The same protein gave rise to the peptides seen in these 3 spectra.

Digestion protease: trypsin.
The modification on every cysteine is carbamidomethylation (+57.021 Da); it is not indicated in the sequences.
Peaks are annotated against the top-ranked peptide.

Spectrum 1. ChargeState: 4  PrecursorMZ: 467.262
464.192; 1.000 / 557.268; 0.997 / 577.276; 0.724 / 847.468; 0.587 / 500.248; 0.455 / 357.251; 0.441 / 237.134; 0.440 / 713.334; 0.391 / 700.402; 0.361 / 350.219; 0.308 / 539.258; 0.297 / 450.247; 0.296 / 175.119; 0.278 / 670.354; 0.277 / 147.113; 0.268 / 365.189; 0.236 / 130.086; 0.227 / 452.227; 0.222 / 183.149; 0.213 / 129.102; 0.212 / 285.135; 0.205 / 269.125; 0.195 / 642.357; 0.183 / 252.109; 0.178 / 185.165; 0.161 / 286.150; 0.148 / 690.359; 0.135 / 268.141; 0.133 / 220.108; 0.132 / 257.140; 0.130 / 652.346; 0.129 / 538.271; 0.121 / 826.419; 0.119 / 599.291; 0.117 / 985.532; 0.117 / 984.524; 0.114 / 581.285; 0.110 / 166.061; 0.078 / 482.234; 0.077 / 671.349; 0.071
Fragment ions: 129.10 -> y(1)-H2O+; 130.09 -> y(1)-NH3+; 147.11 -> y(1)+; 237.13 -> internal VH; 257.14 -> internal HF-CO; 268.14 -> b(2)-H2O+; 269.13 -> b(2)-NH3+; 285.14 -> internal HF; 286.15 -> b(2)+; 350.22 -> internal IVH; 357.25 -> y(3)+; 482.23 -> b(4)-H2O+; 500.25 -> b(4)+; 539.26 -> b(5)-H2O+; 557.27 -> b(5)+; 642.36 -> a(6)+; 652.35 -> b(6)-H2O+; 670.35 -> b(6)+; 700.40 -> y(7)+; 847.47 -> y(8)+; 984.52 -> y(9)+; 985.53 -> y(9)+ isotope
Putative IDs:
#1 ERVDGIIVHFGGQTPLK (confidence 0.99)

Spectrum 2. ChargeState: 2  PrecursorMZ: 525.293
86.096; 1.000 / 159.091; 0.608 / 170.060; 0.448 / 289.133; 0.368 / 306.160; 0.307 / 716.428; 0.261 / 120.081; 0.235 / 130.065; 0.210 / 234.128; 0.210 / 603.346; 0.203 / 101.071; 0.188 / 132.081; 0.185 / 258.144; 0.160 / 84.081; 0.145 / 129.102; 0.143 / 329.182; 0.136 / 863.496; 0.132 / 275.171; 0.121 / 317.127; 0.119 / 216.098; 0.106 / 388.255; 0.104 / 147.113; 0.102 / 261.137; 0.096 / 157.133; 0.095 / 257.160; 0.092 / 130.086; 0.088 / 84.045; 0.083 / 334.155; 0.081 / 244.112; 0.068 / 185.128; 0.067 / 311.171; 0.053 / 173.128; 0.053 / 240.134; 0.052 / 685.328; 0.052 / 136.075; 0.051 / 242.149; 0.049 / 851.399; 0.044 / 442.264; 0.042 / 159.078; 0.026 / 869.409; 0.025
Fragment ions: 84.05 -> Imm-Q-NH3; 84.08 -> Imm-K-NH3; 86.10 -> Imm-L/I; 101.07 -> Imm-Q; 120.08 -> Imm-F; 129.10 -> y(1)-H2O+; 130.09 -> y(1)-NH3+; 147.11 -> y(1)+; 159.09 -> Imm-W; 216.10 -> internal SQ; 242.15 -> internal QI; 257.16 -> y(2)-H2O+; 258.14 -> y(2)-NH3+; 275.17 -> y(2)+; 306.16 -> a(2)+; 311.17 -> internal LSQ-H2O; 329.18 -> internal LSQ; 334.16 -> b(2)+; 388.26 -> y(3)+; 442.26 -> internal LSQI; 603.35 -> y(5)+; 716.43 -> y(6)+; 863.50 -> y(7)+
Putative IDs:
#1 WFLSQIQK (confidence 0.99)

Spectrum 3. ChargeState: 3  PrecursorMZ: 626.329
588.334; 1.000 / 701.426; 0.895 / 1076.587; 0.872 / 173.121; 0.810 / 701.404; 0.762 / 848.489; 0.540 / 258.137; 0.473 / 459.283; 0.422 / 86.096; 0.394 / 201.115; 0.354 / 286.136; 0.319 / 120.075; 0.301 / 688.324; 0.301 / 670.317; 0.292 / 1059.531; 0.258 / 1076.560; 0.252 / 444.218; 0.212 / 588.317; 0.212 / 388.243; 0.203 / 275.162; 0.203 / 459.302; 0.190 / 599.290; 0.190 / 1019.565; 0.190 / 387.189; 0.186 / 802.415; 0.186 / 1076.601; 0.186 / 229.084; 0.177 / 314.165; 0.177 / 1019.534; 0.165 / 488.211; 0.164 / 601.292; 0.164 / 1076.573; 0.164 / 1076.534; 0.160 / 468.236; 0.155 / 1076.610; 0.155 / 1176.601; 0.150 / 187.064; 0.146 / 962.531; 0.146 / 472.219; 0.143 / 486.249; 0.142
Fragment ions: 86.10 -> Imm-L/I; 387.19 -> b(4)+; 486.25 -> b(5)+; 588.33 -> y(5)+; 599.29 -> b(6)-H2O+; 670.32 -> b(7)-H2O+; 688.32 -> b(7)+; 701.43 -> y(6)+; 848.49 -> y(7)+; 962.53 -> y(8)+; 1019.57 -> y(9)+; 1059.53 -> y(10)-NH3+; 1076.57 -> y(10)+
Putative IDs:
#1 SIGEVMAIGGNFLEALQK (confidence 0.99)

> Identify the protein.
Carbamoyl phosphate synthase large chain (carB, O25577, Helicobacter pylori).

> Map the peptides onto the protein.
SIGEVMAIGGNFLEALQK (376-393), WFLSQIQK (452-459), ERVDGIIVHFGGQTPLK (632-648).

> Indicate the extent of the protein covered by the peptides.
43/1085 residues (4%).